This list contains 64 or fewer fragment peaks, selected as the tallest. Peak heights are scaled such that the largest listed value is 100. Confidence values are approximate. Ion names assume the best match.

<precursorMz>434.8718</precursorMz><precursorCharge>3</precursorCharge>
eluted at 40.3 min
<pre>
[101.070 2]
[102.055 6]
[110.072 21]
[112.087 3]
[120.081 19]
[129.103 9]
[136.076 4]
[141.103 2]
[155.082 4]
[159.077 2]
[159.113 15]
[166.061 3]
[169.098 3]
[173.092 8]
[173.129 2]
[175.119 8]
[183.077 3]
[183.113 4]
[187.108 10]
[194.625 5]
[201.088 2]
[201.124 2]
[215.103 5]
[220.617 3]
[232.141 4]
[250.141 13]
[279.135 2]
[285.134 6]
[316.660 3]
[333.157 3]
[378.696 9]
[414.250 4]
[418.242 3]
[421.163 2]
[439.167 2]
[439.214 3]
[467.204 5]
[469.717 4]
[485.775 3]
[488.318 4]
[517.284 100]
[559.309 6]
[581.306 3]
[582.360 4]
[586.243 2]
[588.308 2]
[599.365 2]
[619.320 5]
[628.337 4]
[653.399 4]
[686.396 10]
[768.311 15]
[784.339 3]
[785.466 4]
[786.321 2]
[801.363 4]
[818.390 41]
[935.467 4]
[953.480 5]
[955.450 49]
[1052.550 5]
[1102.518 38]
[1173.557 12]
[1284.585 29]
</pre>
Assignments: 175.119 [y1 +R]; 232.141 [y2 +G]; 194.625 [y3 2+ +R]; 517.284 [y4 +E]; 316.660 [y5 2+ +D]; 818.390 [y6 +W]; 955.450 [y7 +H]; 1102.518 [y8 +F]; 1173.557 [y9 +A]; 201.088 [b2 +EA]; 786.321 [b6]; 250.141 [y4-H2O 2+]; 801.363 [y6-NH3]; 469.717 [y7-NH3 2+]; 183.077 [b2-H2O]; 467.204 [b4-H2O]; 768.311 [b6-H2O]; 102.055 [a1]; 173.092 [a2]; 285.134 [internal FH]; 586.243 [internal FHWD]; 110.072 [immonium H]; 112.087 [immonium R-NH3]; 120.081 [immonium F]
Match: EAFHWDERGR
Estimated probability: 0.99
Mods: none
Formula: C57H79N19O17
Error: +2.6 ppm
Intensity explained: 66%
Bonds covered: 9 of 9
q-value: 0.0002
Order not shown by the fragments: none

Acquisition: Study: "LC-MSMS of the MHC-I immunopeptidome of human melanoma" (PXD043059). The sample is from Homo sapiens. Sample details: extract: MHC class I immunoprecipitated peptides. A protease was not used on the sample before the peptides were measured. Instrument used: orbitrap.